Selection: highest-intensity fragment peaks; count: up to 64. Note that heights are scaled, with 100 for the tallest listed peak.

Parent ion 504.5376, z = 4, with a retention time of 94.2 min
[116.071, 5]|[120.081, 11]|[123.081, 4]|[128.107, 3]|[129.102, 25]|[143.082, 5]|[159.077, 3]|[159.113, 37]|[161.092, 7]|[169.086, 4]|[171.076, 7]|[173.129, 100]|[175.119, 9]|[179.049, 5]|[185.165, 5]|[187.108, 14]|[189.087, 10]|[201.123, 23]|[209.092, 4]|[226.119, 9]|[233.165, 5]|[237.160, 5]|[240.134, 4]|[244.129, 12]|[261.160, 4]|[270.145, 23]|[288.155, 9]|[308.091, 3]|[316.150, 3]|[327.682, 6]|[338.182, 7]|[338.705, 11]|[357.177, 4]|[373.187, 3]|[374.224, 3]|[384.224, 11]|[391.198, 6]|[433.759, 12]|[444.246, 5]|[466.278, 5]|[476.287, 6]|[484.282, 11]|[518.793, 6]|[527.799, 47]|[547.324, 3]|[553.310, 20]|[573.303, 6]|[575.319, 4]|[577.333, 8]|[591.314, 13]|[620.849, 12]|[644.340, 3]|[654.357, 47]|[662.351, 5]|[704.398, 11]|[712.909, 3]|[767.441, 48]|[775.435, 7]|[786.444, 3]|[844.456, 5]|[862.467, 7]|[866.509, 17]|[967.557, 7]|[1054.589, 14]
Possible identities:
#1 SLDKFLASVSTVLTSKYR 50%
#2 SLDKFIASVSTVLTSKYR 50%
These differ only by I and L, which have the same mass.
Fragment assignments (top candidate): {"immonium F": 120.081, "internal AS": 159.077, "internal SV-28": 159.113, "internal ST-28": 161.092, "internal ST-18": 171.076, "a2": 173.129, "y1": 175.119, "internal SV": 187.108, "internal ST": 189.087, "b2": 201.123, "internal FL-28": 233.165, "internal DK": 244.129, "internal FL": 261.160, "a3": 288.155, "b3": 316.150, "y5^2": 327.682, "y2": 338.182, "y6^2": 384.224, "internal DKF": 391.198, "y7^2": 433.759, "b4": 444.246, "y3": 466.278, "y8^2": 484.282, "y9-18^2": 518.793, "y9^2": 527.799, "y4": 553.310, "b5-18": 573.303, "y10^2": 577.333, "b5": 591.314, "y11^2": 620.849, "y5": 654.357, "b6": 704.398, "y13^2": 712.909, "y6": 767.441, "b7": 775.435, "y14^2": 786.444, "b8-18": 844.456, "b8": 862.467, "y7": 866.509, "y8": 967.557, "y9": 1054.589}

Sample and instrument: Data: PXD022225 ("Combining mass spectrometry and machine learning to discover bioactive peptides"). The biological material was derived from Mus musculus. Data were acquired on peptides that had not been treated with a protease. The fragmentation method was HCD.